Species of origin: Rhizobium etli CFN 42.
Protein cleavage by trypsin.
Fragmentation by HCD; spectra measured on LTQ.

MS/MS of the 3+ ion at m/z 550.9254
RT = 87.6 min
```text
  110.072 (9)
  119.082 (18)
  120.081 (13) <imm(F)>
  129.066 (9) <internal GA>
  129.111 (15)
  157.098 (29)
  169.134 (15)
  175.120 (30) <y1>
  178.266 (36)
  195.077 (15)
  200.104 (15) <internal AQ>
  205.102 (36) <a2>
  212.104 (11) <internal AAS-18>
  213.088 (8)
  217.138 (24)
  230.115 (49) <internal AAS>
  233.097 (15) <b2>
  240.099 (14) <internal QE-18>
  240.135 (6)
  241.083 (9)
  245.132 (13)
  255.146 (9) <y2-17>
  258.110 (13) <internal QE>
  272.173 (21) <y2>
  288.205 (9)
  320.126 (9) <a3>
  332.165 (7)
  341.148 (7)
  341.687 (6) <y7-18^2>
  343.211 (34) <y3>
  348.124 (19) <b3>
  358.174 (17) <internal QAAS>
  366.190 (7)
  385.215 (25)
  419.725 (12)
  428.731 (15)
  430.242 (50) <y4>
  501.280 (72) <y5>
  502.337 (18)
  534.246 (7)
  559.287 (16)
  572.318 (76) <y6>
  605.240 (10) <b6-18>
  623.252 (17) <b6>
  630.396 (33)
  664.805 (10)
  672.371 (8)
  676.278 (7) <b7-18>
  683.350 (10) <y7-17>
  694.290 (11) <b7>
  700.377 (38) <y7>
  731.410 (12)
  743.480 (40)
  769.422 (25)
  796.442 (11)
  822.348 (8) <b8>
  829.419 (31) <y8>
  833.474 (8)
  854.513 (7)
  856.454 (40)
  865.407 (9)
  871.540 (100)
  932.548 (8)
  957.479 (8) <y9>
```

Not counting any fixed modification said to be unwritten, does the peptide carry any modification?
Negative.

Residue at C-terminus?
Arginine, i.e. R.

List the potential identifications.
* TMDFGAAQEQAASAPR	confident